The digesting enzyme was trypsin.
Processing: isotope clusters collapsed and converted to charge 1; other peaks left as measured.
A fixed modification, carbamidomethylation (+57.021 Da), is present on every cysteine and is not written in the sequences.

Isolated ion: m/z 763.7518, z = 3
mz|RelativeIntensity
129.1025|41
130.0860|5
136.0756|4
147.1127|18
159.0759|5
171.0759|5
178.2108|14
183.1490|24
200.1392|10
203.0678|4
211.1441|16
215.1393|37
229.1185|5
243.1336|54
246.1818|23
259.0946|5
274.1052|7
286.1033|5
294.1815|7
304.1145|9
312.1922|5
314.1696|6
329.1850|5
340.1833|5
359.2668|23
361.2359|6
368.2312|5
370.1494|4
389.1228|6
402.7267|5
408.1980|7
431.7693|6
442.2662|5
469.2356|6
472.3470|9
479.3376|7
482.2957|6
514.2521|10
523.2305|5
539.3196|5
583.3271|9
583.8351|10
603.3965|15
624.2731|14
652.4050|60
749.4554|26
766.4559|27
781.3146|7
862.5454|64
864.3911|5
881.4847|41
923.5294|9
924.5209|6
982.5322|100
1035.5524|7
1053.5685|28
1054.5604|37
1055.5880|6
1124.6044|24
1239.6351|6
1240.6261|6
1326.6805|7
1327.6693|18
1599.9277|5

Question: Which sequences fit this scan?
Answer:
  LEAKPLPLTSDAATDYMLIVK (99%)

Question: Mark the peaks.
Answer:
982.5322,y8
862.5454,b8
652.4050,b6
243.1336,b2
881.4847,y7
129.1025,y1-H2O
215.1393,a2
1053.5685,y9
766.4559,y6
749.4554,b7
183.1490,int(PL-CO)
1124.6044,y10
246.1818,y2
359.2668,y3
147.1127,y1
211.1441,int(PL)
603.3965,y5
514.2521,int(PLTSD)
200.1392,int(AK)
583.3271,b11 2+
304.1145,int(TSD)
472.3470,y4
1035.5524,y9-H2O
408.1980,int(YML)
274.1052,int(SDA)
1326.6805,y12
294.1815,int(PLT-H2O)
1239.6351,y11
431.7693,b8 2+
314.1696,b3
482.2957,b9 2+
312.1922,int(PLT)
286.1033,int(TSD-H2O)
539.3196,b5
329.1850,int(EAK)
130.0860,y1-NH3
442.2662,b4
203.0678,int(SD)
136.0756,immonium Y

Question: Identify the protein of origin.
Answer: DNA-directed RNA polymerase III subunit (LOC113496650, A0A7E5VTY6, Trichoplusia ni), residues 44 to 64.

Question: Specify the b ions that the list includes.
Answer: b2, b3, b4, b5, b6, b7, b8, b9 and b11.

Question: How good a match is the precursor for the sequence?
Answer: Theory gives m/z 763.7519; the error is then -0.1 ppm.

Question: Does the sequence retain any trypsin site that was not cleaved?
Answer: None were missed.